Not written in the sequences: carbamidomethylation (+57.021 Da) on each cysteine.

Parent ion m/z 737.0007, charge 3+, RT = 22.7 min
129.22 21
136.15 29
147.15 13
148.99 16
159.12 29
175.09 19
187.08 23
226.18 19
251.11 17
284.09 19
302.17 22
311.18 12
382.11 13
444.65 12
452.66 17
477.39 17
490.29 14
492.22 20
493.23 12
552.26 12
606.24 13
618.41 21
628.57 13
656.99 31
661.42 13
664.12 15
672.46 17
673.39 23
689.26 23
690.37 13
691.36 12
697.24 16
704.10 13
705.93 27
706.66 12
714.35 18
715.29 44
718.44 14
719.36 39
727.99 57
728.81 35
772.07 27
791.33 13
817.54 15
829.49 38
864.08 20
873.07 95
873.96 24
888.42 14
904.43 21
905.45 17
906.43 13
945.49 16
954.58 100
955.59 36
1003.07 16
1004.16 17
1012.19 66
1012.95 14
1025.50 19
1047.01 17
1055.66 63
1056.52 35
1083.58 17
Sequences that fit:
1. VSDYSDDDTQEHKAQAMLR - 99%
PTMs: none
Elemental formula: C90H141N27O36S
Error: +2.2 ppm
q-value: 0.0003
Species: Homo sapiens
Stretches of unproven order: T9-Q10, A16-L18
What each peak is:
mz,ion
954.58,y(8)
873.07,y(15)++
1012.19,y(17)++
1055.66,y(18)++
829.49,y(14)++
955.59,y(8) 13C
656.99,y(11)++
136.15,Y immonium
159.12,a(2)
772.07,y(13)++
187.08,b(2)
689.26,y(6)
302.17,b(3)
618.41,y(5)
175.09,y(1)
714.35,y(12)++
1083.58,y(9)
817.54,y(7)
490.29,y(4)
628.57,b(11)++
690.37,y(6) 13C
552.26,b(5)

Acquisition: The specimen is from Homo sapiens. Experimental condition: material: cerebrospinal fluid; clinical group: non-pregnant. Digestion of the proteins employed trypsin. Instrument and fragmentation method: Orbitrap Fusion Lumos, HCD. The fragment scans are low resolution (about ±0.5 m/z).